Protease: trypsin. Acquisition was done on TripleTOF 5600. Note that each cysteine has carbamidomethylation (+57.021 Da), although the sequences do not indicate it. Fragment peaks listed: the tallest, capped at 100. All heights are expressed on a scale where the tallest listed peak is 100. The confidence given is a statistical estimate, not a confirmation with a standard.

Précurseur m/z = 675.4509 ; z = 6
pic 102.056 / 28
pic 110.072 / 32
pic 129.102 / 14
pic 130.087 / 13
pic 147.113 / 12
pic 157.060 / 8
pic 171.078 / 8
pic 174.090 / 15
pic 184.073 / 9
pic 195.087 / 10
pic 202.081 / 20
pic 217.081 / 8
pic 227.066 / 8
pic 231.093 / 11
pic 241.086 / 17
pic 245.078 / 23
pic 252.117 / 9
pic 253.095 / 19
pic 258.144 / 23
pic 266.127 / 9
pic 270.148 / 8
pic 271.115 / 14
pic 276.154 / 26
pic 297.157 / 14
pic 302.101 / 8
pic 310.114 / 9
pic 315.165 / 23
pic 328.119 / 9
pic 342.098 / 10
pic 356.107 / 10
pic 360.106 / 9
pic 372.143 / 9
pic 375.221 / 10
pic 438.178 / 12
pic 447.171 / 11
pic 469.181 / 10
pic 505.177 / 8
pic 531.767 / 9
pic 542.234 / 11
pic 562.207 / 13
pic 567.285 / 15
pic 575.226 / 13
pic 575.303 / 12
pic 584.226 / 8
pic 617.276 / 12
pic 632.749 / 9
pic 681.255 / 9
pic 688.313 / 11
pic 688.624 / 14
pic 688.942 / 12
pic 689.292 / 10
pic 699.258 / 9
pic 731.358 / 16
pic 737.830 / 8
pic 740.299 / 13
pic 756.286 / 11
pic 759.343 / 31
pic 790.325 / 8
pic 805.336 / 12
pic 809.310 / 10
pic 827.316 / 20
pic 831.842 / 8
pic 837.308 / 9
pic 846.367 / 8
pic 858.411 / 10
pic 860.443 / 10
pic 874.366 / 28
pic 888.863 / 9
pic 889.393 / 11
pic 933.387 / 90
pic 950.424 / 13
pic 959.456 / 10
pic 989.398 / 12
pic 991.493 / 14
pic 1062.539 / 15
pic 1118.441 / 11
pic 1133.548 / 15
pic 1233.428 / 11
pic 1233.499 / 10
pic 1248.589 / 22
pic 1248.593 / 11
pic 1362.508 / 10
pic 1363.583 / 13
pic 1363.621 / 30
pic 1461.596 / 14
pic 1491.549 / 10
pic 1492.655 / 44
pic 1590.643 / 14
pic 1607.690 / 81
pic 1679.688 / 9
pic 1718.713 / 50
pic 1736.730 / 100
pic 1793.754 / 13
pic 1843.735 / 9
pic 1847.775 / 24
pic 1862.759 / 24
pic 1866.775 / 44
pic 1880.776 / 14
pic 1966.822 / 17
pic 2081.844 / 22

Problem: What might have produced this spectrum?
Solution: NSIAGHGHDHDHGQDTGGSNSTEEDEDDAAMREAEVEK
How sure: very high, 99%

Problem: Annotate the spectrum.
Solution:
102.056,imm E
110.072,imm H
129.102,y1-H2O
130.087,y1-NH3
147.113,y1
174.090,a2
184.073,b2-H2O
195.087,internal GH
202.081,b2
217.081,internal DT
227.066,internal ED-H2O
245.078,internal ED
253.095,internal HD
258.144,y2-H2O
266.127,internal AGH
276.154,y2
297.157,b3-H2O
310.114,internal GHD
315.165,b3
360.106,internal DED
375.221,y3
447.171,internal HGHD
505.177,internal HDHD
531.767,y9^2
567.285,y10^2
575.303,y5
737.830,y13-H2O^2
790.325,y22^3
831.842,b16-NH3^2
860.443,y7
888.863,b18-NH3^2
889.393,b9
933.387,y16^2
989.398,b20-NH3^2
991.493,y8
1062.539,y9
1133.548,y10
1248.589,y11
1363.621,y12
1492.655,y13
1590.643,y14-NH3
1607.690,y14
1679.688,b16
1718.713,b17-H2O
1736.730,b17
1793.754,b18
1847.775,y16-H2O
1862.759,b19-H2O
1880.776,b19
1966.822,y17
2081.844,b21

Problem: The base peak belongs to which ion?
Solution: For m/z 1736.730, the assignment is b17: the first 17 residues (NSIAGHGHDHDHGQDTG), charge 1+.

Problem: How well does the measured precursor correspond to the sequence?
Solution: The expected m/z is 675.4480, making the error +4.3 ppm.

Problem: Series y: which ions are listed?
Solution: y1, y2, y3, y5, y7, y8, y9, y10, y11, y12, y13, y14, y16, y17 and y22.

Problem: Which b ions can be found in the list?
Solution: b2, b3, b9, b16, b17, b18, b19 and b21.